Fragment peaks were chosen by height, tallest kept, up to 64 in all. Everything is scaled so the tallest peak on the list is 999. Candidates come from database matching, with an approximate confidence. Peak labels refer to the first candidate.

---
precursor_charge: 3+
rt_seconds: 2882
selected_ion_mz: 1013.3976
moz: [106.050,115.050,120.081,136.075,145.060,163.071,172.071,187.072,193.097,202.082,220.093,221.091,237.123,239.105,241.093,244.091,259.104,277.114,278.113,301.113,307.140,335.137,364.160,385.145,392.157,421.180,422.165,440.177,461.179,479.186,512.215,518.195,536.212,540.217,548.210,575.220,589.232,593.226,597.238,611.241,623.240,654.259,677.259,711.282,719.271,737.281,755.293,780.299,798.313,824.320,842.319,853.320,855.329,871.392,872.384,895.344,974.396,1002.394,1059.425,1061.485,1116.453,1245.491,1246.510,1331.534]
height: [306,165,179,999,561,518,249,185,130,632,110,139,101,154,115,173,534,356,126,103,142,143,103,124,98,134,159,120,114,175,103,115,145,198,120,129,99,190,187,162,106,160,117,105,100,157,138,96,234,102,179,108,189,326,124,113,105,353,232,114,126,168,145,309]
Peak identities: y1 +S at 106.050, y2 +G at 163.071, y3 +G at 220.093, y4 +G at 277.114, y5 +Y at 440.177, y8 +GGG at 611.241, y10 +GS at 755.293, y11 +S at 842.319, b2 +GG at 115.050, b3 +S at 202.082, b4 +G at 259.104, b7 +GSH at 540.217, b8 +G at 597.238, b9 +G at 654.259, b10 +G at 711.282, b11 +S at 798.313, b12 +G at 855.329, b13 +F at 1002.394, b14 +G at 1059.425, b15 +G at 1116.453, b16 +E at 1245.491, b16++ at 623.240, y2-H2O at 145.060, y5-H2O at 422.165, y6-H2O at 479.186, y7-H2O at 536.212, y8-H2O at 593.226, y10-H2O at 737.281, y11-H2O at 824.320, y12-H2O at 895.344, b4-H2O at 241.093, b6-H2O at 385.145, b11-H2O at 780.299, int(GGG) at 172.071, int(GE) at 187.072, int(YG-CO) at 193.097, int(YG) at 221.091, int(GGE) at 244.091, int(YGG) at 278.113, int(GGGE) at 301.113, int(YGGG) at 335.137, F immonium at 120.081, Y immonium at 136.075
Interpretation: GGSGGSHGGGSGFGGESGGSYGGGEEASGSGGGYGGGS
Probability correct: 0.99
Close rivals: none close
Mods: none | Elemental formula: C119H168N40O55 | Explained intensity: 77% | Protein match: Keratin, type I cytoskeletal 9 (KRT9, P35527) | Position in protein: 580-617 | Taxon: Homo sapiens | Neutral mass: 3037.171 Da | Order not shown by the fragments: G5-H7, S17-A27, G29-S30

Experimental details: Sampled organism(s): Homo sapiens. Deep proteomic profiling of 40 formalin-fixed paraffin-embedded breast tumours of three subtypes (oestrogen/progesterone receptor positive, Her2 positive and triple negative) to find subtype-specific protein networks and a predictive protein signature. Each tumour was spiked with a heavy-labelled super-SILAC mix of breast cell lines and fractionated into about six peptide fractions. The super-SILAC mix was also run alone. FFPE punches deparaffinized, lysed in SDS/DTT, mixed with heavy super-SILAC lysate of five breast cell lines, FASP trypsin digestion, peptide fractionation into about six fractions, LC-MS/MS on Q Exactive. Sample conditions: material: breast tumour tissue (FFPE) spiked with super-SILAC mix. Tandem mass spectra were obtained by HCD.